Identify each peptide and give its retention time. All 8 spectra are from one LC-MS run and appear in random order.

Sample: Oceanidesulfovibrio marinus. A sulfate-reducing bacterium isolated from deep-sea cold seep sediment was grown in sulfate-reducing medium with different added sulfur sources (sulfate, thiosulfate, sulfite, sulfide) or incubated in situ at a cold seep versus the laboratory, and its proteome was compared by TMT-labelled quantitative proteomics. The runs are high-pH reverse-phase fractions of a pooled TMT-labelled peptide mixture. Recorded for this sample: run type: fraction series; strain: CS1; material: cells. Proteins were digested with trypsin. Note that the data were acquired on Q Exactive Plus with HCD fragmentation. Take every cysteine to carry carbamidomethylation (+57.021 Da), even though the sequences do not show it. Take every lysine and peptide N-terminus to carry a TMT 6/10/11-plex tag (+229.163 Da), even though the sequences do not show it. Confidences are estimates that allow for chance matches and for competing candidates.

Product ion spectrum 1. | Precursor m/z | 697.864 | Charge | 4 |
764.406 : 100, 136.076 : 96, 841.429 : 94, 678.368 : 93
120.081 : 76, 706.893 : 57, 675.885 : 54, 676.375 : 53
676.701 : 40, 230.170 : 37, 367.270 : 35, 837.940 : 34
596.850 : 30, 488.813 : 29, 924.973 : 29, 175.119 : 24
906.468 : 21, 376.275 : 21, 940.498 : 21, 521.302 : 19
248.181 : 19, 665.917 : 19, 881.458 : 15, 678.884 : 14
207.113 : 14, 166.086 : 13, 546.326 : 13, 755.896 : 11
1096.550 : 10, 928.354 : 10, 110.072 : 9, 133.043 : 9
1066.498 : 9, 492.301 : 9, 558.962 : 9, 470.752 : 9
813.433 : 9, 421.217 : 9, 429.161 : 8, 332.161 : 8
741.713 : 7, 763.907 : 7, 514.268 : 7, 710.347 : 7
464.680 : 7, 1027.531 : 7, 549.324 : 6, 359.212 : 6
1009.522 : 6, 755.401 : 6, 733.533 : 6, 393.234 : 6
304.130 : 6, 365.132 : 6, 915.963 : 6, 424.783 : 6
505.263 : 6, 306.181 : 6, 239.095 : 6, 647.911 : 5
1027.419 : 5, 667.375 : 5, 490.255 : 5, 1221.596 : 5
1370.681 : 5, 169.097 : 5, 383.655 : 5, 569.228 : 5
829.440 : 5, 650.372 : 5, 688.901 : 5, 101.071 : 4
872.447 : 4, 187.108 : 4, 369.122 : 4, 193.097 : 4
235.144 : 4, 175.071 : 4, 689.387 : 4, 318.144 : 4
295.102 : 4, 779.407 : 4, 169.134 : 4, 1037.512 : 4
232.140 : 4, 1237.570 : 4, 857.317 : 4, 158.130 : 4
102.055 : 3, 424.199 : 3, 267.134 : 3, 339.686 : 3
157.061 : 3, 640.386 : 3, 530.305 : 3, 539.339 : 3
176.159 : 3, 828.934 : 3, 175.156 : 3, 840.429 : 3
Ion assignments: Q immonium (101.07), E immonium (102.06), F immonium (120.08), Y immonium (136.08), int. SS-H2O (157.06), int. VS-H2O (169.10), int. SS (175.07), int. VS (187.11), cleaved tag (230.17), y2^2 (367.27), y1 (376.28), b1 (393.23), y3^2 (424.78), y4^2 (488.81), b2 (492.30), y5^2 (546.33), b3 (549.32), y10^3 (558.96), y6^2 (596.85), a4 (650.37), b4 (678.37), y8^2 (706.89), y2 (733.53), y9-H2O^2 (755.40), y9-NH3^2 (755.90), y9^2 (764.41), a5 (813.43), y10-H2O^2 (828.93), y10-H2O^2 13C (829.44), y10^2 (837.94), b5 (841.43), y11-H2O^2 (872.45), y11^2 (881.46), y12-H2O^2 (915.96), y12^2 (924.97), b6 (940.50), b7-H2O (1009.52), b7 (1027.53), b8-H2O (1096.55)
Rank 1: YVGEYVSSFN[Deamidated]GYTDQDKK
Probability correct: 0.98
Eluted at 37.4 min

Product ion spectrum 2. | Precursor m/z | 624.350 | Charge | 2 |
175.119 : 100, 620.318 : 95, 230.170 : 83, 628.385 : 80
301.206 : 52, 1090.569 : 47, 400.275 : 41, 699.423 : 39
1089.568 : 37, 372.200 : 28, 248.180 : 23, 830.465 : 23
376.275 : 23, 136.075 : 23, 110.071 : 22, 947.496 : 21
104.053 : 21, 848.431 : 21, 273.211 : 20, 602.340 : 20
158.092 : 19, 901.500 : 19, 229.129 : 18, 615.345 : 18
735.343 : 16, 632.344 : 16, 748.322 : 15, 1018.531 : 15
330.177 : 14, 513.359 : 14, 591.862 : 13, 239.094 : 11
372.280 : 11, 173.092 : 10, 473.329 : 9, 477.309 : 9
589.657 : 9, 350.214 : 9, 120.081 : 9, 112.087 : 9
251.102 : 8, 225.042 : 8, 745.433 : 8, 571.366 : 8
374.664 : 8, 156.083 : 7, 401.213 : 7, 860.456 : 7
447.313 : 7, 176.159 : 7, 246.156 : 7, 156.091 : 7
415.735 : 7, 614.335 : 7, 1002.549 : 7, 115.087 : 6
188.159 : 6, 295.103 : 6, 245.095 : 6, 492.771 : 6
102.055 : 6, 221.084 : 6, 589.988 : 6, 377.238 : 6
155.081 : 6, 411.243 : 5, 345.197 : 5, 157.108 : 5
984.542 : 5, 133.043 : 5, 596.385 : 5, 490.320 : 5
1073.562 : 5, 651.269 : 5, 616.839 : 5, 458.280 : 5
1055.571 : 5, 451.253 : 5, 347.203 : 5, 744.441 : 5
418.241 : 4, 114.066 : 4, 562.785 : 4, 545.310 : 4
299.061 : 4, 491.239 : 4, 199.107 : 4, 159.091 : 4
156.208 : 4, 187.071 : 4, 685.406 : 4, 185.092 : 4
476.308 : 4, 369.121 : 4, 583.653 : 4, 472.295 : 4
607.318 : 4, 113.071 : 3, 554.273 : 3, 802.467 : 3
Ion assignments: M immonium (104.05), R-NH3 immonium (112.09), int. AT-H2O (155.08), y1-H2O (157.11), y1-NH3 (158.09), int. AT (173.09), y1 (175.12), int. DA (187.07), y2-NH3 (229.13), cleaved tag (230.17), y2 (246.16), a1 (273.21), b1 (301.21), y3-NH3 (330.18), y3 (347.20), a2 (372.28), b2 (400.28), y4-NH3 (401.21), y4 (418.24), b3 (513.36), prec-H2O^2 (615.35), y6 (620.32), b4 (628.39), b5 (699.42), y7 (735.34), a6 (802.47), b6 (830.47), y8 (848.43), b7 (901.50), y9 (947.50), b8-H2O (984.54), b8 (1002.55), b9-H2O (1055.57)
Rank 1: AVLDAMATAR
Probability correct: 0.90
Eluted at 33.7 min

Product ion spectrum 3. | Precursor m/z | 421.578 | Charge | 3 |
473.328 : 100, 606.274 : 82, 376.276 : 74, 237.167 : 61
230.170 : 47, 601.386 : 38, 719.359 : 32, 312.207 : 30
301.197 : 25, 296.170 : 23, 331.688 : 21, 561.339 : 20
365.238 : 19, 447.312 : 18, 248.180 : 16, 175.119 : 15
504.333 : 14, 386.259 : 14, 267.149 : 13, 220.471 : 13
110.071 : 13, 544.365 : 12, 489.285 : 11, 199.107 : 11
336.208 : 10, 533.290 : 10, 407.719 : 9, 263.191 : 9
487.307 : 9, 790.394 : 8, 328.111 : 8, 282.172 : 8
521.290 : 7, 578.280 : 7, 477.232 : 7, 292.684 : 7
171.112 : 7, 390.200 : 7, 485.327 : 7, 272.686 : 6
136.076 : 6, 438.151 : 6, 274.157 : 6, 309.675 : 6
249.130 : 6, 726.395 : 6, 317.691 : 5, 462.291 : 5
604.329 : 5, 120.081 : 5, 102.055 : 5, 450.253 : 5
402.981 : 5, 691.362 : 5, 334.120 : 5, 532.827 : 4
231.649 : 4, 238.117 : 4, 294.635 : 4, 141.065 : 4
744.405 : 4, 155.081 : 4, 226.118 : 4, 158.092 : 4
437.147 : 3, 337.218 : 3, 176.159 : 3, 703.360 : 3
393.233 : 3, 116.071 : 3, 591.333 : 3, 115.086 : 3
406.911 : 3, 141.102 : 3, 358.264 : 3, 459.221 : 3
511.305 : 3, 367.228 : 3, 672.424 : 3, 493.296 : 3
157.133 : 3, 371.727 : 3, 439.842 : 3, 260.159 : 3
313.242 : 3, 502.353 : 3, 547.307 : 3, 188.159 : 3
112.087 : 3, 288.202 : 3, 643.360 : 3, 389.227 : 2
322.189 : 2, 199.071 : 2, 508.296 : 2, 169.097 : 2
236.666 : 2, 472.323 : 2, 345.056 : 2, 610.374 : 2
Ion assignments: E immonium (102.06), cleaved tag (230.17), y2^2 (237.17), y3^2 (272.69), y1-H2O (358.26), y1 (376.28), b1 (390.20), b2-H2O (459.22), y2 (473.33), b2 (477.23), y3 (544.37), a3 (578.28), b3 (606.27), a4 (691.36), b4 (719.36), b5 (790.39)
Rank 1: CSEIAPK
Probability correct: 0.98
Eluted at 20.1 min

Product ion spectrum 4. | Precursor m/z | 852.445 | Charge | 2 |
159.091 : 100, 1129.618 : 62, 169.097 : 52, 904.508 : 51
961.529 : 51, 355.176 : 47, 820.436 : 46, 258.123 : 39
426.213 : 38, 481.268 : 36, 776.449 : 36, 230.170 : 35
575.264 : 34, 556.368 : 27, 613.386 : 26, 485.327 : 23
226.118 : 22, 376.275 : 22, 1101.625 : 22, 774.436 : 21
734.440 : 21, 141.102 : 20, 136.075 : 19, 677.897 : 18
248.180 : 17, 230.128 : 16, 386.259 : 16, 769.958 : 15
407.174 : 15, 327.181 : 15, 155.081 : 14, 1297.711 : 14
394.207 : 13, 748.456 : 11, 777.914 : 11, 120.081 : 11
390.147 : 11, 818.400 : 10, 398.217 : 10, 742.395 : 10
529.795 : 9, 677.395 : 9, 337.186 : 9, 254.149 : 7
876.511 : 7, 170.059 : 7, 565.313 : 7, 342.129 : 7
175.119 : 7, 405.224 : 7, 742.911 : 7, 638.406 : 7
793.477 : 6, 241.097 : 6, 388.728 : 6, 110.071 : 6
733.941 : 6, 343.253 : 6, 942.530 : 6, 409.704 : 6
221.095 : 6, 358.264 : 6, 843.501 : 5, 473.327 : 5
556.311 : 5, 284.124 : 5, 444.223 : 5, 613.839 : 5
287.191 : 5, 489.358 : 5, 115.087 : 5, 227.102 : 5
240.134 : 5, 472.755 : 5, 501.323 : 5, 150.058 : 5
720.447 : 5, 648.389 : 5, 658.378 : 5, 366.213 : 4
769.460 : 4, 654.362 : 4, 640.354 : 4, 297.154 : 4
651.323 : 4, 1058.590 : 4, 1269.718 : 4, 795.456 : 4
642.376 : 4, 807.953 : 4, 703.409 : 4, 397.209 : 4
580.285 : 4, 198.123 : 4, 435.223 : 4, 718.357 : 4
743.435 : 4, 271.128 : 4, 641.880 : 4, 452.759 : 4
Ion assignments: Y immonium (136.08), y1 (150.06), W immonium (159.09), y2 (221.10), int. GPA (226.12), cleaved tag (230.17), int. APA (240.13), b1 (287.19), int. PAPA (337.19), int. PAW (355.18), a2 (358.26), b2 (386.26), y3 (407.17), int. APAW (426.21), b3 (485.33), b4 (556.37), y5 (575.26), b5 (613.39), a6 (748.46), b6 (776.45), a7 (876.51), b7 (904.51), b8 (961.53), b9 (1058.59), a10 (1101.63), b10 (1129.62), a12 (1269.72), b12 (1297.71)
Rank 1: GVVAGYQGPAPAWAM
Probability correct: 0.99
Eluted at 50.0 min

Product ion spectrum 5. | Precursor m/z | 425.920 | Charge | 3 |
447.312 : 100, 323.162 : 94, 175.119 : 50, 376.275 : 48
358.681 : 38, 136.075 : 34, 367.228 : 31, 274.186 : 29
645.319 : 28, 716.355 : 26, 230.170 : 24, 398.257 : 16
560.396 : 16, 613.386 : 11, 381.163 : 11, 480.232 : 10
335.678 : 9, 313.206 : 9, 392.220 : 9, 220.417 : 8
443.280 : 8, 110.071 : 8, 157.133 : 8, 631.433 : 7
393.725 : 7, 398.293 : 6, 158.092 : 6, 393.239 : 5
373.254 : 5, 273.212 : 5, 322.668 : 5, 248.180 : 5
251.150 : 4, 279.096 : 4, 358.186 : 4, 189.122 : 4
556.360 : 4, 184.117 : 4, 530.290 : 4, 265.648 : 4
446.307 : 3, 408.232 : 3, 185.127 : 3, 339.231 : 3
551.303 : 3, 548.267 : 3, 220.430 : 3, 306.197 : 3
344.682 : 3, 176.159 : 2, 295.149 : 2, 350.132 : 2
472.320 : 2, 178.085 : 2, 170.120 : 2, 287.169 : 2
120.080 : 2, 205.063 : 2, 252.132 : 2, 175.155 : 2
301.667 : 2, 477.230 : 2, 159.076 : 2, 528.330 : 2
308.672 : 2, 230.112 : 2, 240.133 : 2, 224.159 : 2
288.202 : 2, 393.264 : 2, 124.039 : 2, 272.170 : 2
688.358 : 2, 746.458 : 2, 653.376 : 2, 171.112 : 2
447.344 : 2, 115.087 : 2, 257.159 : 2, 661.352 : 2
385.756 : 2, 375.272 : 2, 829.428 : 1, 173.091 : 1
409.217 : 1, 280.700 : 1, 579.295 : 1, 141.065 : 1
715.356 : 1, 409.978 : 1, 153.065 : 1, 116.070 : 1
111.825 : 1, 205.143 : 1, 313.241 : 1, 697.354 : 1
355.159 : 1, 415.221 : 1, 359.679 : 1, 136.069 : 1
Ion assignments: H immonium (110.07), Y immonium (136.08), int. AL-CO (157.13), b1^2 (184.12), int. AL (185.13), y2^2 (224.16), cleaved tag (230.17), b2^2 (265.65), int. YN[Deamidated] (279.10), y3^2 (280.70), b3^2 (323.16), a1 (339.23), int. YN[Deamidated]A (350.13), b4^2 (358.68), b1 (367.23), y1 (376.28), b5^2 (415.22), y2 (447.31), b2 (530.29), y3 (560.40), y4 (631.43), b3 (645.32), a4 (688.36), b4 (716.36), y5 (746.46), b5 (829.43)
Rank 1: HYN[Deamidated]ALAK
Probability correct: 0.98
Eluted at 19.6 min

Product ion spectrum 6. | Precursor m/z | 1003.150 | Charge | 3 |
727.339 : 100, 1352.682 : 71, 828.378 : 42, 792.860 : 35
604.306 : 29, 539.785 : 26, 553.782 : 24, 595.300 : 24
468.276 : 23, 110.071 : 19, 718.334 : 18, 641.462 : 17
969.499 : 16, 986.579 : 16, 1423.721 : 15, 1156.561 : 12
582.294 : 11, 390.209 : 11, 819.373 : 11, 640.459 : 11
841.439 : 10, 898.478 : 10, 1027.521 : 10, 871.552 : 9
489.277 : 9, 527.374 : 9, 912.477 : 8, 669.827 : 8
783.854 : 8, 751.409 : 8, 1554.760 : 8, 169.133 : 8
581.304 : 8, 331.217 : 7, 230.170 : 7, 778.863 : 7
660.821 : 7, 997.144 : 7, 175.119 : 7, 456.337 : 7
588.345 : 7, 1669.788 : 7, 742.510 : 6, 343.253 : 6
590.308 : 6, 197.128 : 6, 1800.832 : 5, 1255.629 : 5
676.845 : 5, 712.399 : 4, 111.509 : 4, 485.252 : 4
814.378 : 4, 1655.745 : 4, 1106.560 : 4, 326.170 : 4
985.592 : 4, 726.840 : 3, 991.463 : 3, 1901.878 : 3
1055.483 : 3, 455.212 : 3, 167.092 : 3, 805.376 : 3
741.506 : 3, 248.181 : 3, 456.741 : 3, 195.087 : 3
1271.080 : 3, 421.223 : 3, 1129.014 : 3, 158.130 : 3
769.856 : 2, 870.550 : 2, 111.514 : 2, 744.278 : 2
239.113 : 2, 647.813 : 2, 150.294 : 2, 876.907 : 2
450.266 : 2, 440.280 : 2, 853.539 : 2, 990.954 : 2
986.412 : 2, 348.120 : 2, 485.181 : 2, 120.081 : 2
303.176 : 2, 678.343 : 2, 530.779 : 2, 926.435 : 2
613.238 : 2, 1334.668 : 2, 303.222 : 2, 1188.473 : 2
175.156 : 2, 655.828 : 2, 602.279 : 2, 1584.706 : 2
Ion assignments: H immonium (110.07), F immonium (120.08), int. GH-CO (167.09), int. PV-CO (169.13), y1 (175.12), int. GH (195.09), int. PV (197.13), cleaved tag (230.17), int. HT (239.11), y2 (303.18), a1 (303.22), int. PVE (326.17), b1 (331.22), int. TMD (348.12), y3 (390.21), b5^2 (421.22), a2 (440.28), b2-H2O (450.27), int. PVEE (455.21), b6^2 (456.74), b2 (468.28), int. HTMD (485.18), b7^2 (485.25), y4 (489.28), b8^2 (553.78), y5 (588.35), b9-H2O^2 (595.30), int. PVEEF (602.28), b9^2 (604.31), b10-H2O^2 (660.82), b10^2 (669.83), y11^2 (676.85), b4 (712.40), b11-H2O^2 (718.33), b11^2 (727.34), y6 (751.41), b12-H2O^2 (783.85), b12^2 (792.86), b13-H2O^2 (819.37), b13^2 (828.38), b5 (841.44), b14^2 (876.91), y7 (898.48), b6 (912.48), b15^2 (926.44), b7 (969.50), b16^2 (990.95), b16^2 13C (991.46), prec-H2O^3 (997.14), y8 (1027.52), b17^2 (1055.48), b8 (1106.56), b18^2 (1129.01), y9 (1156.56), y10 (1255.63), y11-H2O (1334.67), y11 (1352.68), y12 (1423.72), y13 (1554.76), b12 (1584.71), b13 (1655.75), y14 (1669.79), y15 (1800.83), y16 (1901.88)
Rank 1: THPFEAGHTMDMAPVEEFYVVSQR
Probability correct: 0.99
Eluted at 42.8 min

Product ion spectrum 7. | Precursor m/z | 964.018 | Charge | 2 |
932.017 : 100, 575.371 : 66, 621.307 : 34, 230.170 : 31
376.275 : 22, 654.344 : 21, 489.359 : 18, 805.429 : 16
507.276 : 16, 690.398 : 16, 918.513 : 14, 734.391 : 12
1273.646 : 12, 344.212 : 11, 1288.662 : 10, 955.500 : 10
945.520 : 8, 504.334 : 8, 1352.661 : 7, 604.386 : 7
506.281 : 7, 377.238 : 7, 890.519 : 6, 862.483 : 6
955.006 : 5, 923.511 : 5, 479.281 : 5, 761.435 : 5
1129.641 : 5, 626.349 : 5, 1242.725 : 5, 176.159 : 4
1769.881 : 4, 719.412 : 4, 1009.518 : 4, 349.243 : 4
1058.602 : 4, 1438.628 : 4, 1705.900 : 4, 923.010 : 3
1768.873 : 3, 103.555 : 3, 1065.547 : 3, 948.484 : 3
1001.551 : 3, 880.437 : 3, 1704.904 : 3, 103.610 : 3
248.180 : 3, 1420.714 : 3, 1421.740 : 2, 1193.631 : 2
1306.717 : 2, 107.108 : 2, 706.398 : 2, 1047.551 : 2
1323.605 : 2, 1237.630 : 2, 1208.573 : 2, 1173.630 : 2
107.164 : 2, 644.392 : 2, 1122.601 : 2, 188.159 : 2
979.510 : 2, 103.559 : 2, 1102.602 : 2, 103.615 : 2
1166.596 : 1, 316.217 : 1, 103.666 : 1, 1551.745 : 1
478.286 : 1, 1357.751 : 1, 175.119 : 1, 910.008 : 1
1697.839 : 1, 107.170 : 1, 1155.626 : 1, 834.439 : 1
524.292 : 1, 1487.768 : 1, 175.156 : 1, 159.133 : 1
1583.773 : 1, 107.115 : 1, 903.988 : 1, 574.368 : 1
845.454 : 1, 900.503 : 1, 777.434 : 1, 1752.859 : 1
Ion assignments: cleaved tag (230.17), a1 (349.24), y1 (376.28), b1 (377.24), a2 (478.29), y2 (504.33), b2 (506.28), y3 (575.37), b3 (621.31), y4 (690.40), a4 (706.40), b4 (734.39), y5 (761.44), a5 (777.43), b5 (805.43), y6-NH3 (845.45), y6 (862.48), a6 (890.52), b6-H2O (900.50), b6 (918.51), prec-CH4SO^2 (932.02), y7-CH4SO (945.52), prec-H2O^2 (955.01), prec-NH3^2 (955.50), b7-CH4SO (1001.55), y7 (1009.52), y8-CH4SO (1058.60), b7 (1065.55), b8-CH4SO (1102.60), y8 (1122.60), y9-CH4SO (1129.64), b8 (1166.60), b9-CH4SO (1173.63), y9 (1193.63), b9 (1237.63), y10-CH4SO (1242.73), b10-CH4SO (1288.66), y10 (1306.72), b10 (1352.66), y11-CH4SO (1357.75), y11 (1421.74), b12 (1551.75)
Rank 1: FEDIAIM[Oxidation]TAN[Deamidated]AQK
Probability correct: 0.99
Eluted at 40.1 min

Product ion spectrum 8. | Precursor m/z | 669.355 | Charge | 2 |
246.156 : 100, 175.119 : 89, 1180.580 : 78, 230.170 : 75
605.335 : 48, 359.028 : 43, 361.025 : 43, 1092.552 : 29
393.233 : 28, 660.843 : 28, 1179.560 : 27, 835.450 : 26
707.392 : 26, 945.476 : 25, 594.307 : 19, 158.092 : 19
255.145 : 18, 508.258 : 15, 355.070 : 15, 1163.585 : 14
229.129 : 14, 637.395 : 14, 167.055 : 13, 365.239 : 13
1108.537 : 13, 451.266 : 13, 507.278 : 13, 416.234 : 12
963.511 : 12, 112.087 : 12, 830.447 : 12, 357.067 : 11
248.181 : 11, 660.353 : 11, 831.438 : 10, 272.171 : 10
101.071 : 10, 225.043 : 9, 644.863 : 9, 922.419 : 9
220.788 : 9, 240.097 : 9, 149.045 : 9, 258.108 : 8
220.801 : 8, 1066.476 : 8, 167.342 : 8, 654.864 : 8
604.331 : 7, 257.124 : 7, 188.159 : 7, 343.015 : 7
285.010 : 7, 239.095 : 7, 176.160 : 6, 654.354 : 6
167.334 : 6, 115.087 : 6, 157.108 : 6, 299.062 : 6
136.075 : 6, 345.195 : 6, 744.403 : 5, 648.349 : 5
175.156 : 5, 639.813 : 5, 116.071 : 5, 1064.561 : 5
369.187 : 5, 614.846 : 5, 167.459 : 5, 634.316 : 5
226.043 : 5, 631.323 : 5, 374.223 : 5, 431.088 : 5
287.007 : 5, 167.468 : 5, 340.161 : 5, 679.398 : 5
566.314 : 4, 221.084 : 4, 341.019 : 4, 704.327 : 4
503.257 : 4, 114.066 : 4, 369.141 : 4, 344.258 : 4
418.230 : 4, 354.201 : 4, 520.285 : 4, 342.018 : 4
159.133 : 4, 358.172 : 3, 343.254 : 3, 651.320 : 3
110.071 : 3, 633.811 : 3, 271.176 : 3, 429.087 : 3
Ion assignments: Q immonium (101.07), R-NH3 immonium (112.09), Y immonium (136.08), y1-H2O (157.11), y1-NH3 (158.09), y1 (175.12), y2-NH3 (229.13), cleaved tag (230.17), y2 (246.16), y3-NH3 (358.17), a1 (365.24), b1 (393.23), y4 (503.26), b2 (507.28), a3 (566.31), b3 (594.31), prec-H2O^2 (660.35), prec-NH3^2 (660.84), a4 (679.40), b4 (707.39), y6 (744.40), y7 (831.44), b5 (835.45), y8 (945.48), b6 (963.51), a7 (1064.56), b7 (1092.55), b8 (1163.59)
Rank 1: YNSLQQQ[Deamidated]AR
Probability correct: 0.99
Eluted at 16.1 min